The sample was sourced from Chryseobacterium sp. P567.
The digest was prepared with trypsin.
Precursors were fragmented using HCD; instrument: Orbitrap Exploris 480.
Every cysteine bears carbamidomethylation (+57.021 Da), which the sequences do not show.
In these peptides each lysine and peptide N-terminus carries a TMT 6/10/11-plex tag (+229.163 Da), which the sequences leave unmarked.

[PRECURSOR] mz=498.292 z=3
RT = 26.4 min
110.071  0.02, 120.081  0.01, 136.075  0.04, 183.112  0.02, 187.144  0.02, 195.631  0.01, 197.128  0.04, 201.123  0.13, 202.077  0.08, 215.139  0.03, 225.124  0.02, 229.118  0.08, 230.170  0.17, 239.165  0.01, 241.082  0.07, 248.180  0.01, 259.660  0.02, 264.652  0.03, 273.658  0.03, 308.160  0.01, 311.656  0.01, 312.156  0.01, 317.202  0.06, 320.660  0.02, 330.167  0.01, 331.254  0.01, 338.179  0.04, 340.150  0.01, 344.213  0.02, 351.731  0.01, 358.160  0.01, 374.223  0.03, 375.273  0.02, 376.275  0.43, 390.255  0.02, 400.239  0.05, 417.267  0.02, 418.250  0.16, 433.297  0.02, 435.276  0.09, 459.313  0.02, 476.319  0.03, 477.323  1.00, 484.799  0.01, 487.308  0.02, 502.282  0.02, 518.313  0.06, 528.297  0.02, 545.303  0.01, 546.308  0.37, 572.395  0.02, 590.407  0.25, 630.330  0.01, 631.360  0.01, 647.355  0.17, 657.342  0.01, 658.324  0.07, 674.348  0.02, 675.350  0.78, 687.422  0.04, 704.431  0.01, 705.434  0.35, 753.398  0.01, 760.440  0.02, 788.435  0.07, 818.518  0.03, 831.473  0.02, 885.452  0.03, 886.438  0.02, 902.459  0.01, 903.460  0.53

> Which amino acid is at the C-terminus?
Lysine, symbol K.

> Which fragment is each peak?
- 376.275: y(1)+ +K
- 477.323: y(2)+ +T
- 239.165: y(2)++
- 590.407: y(3)+ +I
- 705.434: y(4)+ +D
- 818.518: y(5)+ +L
- 317.202: b(1)+ +S
- 418.250: b(2)+ +T
- 546.308: b(3)+ +Q
- 675.350: b(4)+ +E
- 788.435: b(5)+ +L
- 903.460: b(6)+ +D
- 459.313: y(2)-H2O+
- 572.395: y(3)-H2O+
- 687.422: y(4)-H2O+
- 344.213: y(4)-H2O++
- 400.239: b(2)-H2O+
- 528.297: b(3)-H2O+
- 657.342: b(4)-H2O+
- 658.324: b(4)-NH3+
- 885.452: b(6)-H2O+
- 886.438: b(6)-NH3+
- 390.255: a(2)+
- 518.313: a(3)+
- 647.355: a(4)+
- 760.440: a(5)+
- 187.144: int IT-CO
- 197.128: int IT-H2O
- 201.123: int LD-CO
- 215.139: int IT
- 229.118: int LD
- 312.156: int DIT-H2O
- 330.167: int DIT
- 340.150: int ELD-H2O
- 358.160: int ELD
- 230.170: intact tag

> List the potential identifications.
STQELDITK
Est. probability: 0.99

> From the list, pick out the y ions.
y1, y2, y3, y4 and y5.

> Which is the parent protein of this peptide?
TolC family protein (EG352_06395, A0AAD0YV10, Chryseobacterium indologenes), residues 459 to 467; it is shared, with other genes numbering 1.

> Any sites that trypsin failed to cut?
It has none.